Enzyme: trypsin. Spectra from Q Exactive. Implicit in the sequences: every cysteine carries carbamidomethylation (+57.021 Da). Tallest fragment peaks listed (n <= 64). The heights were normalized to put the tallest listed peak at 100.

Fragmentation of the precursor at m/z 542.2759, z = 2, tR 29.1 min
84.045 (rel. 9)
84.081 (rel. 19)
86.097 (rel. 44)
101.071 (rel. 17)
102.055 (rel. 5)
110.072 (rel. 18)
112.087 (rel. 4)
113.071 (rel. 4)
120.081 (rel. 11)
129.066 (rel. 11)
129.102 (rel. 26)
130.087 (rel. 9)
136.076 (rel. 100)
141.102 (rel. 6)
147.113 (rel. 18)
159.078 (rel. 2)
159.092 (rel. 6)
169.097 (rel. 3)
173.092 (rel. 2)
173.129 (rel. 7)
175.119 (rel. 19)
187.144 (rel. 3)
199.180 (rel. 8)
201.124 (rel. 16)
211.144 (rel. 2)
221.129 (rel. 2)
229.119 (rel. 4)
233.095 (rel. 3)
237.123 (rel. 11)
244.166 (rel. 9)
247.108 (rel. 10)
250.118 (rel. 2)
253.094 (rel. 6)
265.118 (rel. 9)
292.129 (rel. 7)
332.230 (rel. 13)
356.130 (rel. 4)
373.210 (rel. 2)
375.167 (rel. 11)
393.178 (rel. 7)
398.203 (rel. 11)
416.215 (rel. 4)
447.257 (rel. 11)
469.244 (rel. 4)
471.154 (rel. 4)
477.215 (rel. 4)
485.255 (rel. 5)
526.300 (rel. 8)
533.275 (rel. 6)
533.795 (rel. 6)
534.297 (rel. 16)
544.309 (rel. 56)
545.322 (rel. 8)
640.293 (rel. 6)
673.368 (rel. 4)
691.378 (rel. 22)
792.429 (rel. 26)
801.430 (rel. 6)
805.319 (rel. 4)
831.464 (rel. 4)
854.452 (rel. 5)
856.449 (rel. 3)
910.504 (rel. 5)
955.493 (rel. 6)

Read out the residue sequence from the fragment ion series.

Precursor neutral mass is 1082.537 Da (m/z 542.2759, charge state 2+).

The y ladder begins at 19.018 (water plus a proton) and is read from the C-terminus:
y1 147.113: +128.095 = K
y3 332.230: +185.117 = a gap (could be G + K, in either order)
y4 447.257: +115.027 = D
y5 544.309: +97.052 = P
y6 691.378: +147.069 = F
y7 792.429: +101.051 = T
y8 955.493: +163.064 = Y
Taking the last y ion from MH+ leaves 128.05 = a gap (could be Q, or A + G, in either order)

b series read N-terminus first; origin at a proton (1.007):
b ion 129.066: +128.059 = a gap (could be Q, or A + G, in either order)
b ion 292.129: +163.063 = Y
b ion 393.178: +101.049 = T

Sequence with mass gaps: [128.059 Da]YTFPD[185.117 Da]K.

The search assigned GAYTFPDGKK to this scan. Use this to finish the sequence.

- GA: calculated 128.059, observed 128.059
- GK: calculated 185.116, observed 185.117
Whole peptide: calculated 1082.540 Da, measured 1082.537.

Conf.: firm, 99%
Ions assigned: 84.081 is imm. K-NH3; 101.071 is a2; 120.081 is imm. F; 129.066 is b2; 129.102 is y1-H2O; 130.087 is y1-NH3; 136.076 is imm. Y; 147.113 is y1; 237.123 is int. YT-CO; 247.108 is int. YT-H2O; 265.118 is int. YT; 292.129 is b3; 332.230 is y3; 375.167 is b4-H2O; 393.178 is b4; 398.203 is int. PDGK; 447.257 is y4; 469.244 is y8-H2O^2; 526.300 is y5-H2O; 533.275 is precursor-H2O^2; 544.309 is y5; 673.368 is y6-H2O; 691.378 is y6; 792.429 is y7; 955.493 is y8